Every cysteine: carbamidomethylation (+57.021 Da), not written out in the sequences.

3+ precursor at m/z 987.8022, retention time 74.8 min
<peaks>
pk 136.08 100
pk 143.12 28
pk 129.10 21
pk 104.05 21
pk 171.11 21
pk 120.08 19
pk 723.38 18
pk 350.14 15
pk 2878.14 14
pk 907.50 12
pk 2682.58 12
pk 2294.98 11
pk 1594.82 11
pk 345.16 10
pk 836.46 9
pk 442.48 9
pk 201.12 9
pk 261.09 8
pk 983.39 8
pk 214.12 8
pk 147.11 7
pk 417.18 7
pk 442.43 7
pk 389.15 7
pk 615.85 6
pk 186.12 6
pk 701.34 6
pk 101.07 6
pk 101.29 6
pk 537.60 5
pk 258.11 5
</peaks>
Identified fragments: Imm-Q 101.07, Imm-M 104.05, y1-H2O 129.10, Imm-Y 136.08, a2 143.12, y1 147.11, b2 171.11, int. GK 186.12, int. SL 201.12, int. GGV 214.12, int. EQ 258.11, int. ME 261.09, int. MGGV 345.16, int. AYD 350.14, int. MEQ 389.15, int. GVME 417.18, y6 723.38, y7 836.46, y8 907.50
Leading candidate: VAYDMGGVMEQVSLENMAEAINNYGKK
Confidence in the match: 0.60
Runners-up: something unlisted, 0.40
Neutral mass: 2960.385 Da

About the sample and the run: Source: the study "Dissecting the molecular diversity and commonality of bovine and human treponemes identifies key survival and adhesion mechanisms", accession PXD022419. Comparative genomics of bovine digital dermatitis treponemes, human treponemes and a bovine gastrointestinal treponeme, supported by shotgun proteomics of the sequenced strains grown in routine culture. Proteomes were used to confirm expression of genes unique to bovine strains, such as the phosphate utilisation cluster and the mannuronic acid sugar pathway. Conditions of this sample: material: cell pellet. Digested with trypsin. Instrument used: Q Exactive.